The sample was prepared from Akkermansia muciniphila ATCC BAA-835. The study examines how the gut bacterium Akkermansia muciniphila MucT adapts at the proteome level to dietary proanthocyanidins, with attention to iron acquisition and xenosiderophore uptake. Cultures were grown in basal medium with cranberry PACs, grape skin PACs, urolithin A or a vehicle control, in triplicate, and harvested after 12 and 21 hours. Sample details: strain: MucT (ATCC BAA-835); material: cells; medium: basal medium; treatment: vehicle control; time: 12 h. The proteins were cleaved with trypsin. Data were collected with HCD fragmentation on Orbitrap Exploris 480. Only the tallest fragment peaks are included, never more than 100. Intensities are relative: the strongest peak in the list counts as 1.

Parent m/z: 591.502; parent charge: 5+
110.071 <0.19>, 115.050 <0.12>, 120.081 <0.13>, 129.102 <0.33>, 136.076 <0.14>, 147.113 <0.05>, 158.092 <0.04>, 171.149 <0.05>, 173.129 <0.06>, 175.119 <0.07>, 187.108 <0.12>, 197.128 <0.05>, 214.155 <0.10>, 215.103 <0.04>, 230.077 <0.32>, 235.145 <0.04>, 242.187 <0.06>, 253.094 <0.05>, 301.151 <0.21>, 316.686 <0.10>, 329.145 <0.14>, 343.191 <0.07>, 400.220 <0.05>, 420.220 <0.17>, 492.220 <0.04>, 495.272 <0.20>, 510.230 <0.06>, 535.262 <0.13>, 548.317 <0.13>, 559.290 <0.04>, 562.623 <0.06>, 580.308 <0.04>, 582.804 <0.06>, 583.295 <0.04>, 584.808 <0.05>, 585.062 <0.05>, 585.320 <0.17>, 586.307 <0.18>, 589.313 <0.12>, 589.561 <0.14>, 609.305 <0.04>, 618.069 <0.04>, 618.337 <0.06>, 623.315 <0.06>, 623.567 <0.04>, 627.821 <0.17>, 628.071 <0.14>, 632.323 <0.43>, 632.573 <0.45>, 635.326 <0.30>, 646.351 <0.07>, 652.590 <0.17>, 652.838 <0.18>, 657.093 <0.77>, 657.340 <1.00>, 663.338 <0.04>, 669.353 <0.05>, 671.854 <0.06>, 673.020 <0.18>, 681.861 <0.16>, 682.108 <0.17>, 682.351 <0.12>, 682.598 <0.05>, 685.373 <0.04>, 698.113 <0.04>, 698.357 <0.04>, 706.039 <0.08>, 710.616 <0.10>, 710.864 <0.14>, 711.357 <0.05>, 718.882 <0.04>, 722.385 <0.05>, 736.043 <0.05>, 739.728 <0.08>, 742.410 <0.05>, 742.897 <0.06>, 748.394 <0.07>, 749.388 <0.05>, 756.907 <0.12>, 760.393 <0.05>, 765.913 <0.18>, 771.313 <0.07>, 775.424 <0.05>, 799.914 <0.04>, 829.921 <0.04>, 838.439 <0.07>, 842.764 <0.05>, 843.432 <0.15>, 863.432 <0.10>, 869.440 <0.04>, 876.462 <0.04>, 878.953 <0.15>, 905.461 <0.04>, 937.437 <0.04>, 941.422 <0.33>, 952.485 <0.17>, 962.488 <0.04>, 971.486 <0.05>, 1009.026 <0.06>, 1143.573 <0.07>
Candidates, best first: {"GGDVVGDHTVIFASDGERLELTHKASSR": "99%"}
Modified residues: none; Molecular formula: C125H201N39O44; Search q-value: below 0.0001; From protein: 4-hydroxy-tetrahydrodipicolinate reductase (dapB, B2UMF1); Residues: 186-213
Ions assigned:
  110.071 imm. H
  115.050 b2
  120.081 imm. F
  158.092 y1-NH3
  175.119 y1
  230.077 b3
  301.151 a4
  329.145 b4
  343.191 y6++
  420.220 y4
  495.272 y13+++
  548.317 y5
  562.623 y15+++
  586.307 y16+++
  635.326 y17+++
  673.020 y18+++
  685.373 y6
  706.039 y19+++
  739.728 y20+++
  742.410 y13++
  799.914 y14++
  842.764 y23+++
  843.432 y15++
  878.953 y16++
  937.437 b10
  952.485 y17++
  1009.026 y18++